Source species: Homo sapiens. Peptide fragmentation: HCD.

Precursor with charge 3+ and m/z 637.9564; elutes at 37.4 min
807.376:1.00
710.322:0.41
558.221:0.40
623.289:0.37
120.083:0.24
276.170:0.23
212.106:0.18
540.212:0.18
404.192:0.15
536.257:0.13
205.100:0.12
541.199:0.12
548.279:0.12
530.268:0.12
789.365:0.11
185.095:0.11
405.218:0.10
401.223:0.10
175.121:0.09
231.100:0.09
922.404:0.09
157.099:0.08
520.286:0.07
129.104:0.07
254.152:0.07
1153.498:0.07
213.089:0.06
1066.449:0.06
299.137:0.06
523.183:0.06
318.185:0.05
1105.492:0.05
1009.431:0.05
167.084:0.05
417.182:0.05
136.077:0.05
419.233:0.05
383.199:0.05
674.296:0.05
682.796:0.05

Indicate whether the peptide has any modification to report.
No, there is none to report.

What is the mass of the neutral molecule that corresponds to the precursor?
Neutral mass: 1910.847 Da; formula: (m/z − 1.00728) × 3.

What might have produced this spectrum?
* FGLTEPNSGSDPSSMETR - 99%

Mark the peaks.
* 120.083 = imm. F
* 157.099 = int PS-28
* 167.084 = int PS-18
* 175.121 = y1
* 185.095 = int PS
* 205.100 = b2
* 212.106 = int PN
* 213.089 = int DP
* 231.100 = int TE
* 276.170 = y2
* 299.137 = int PNS
* 318.185 = b3
* 401.223 = b4-18
* 404.192 = y7^2+
* 405.218 = y3
* 419.233 = b4
* 520.286 = a5
* 530.268 = b5-18
* 536.257 = y4
* 548.279 = b5
* 558.221 = int PNSGSD
* 623.289 = y5
* 682.796 = y13^2+
* 710.322 = y6
* 789.365 = y7-18
* 807.376 = y7
* 922.404 = y8
* 1009.431 = y9
* 1105.492 = b11
* 1153.498 = y11

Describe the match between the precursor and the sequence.
The error is +8.2 ppm relative to the theoretical m/z of 637.9512.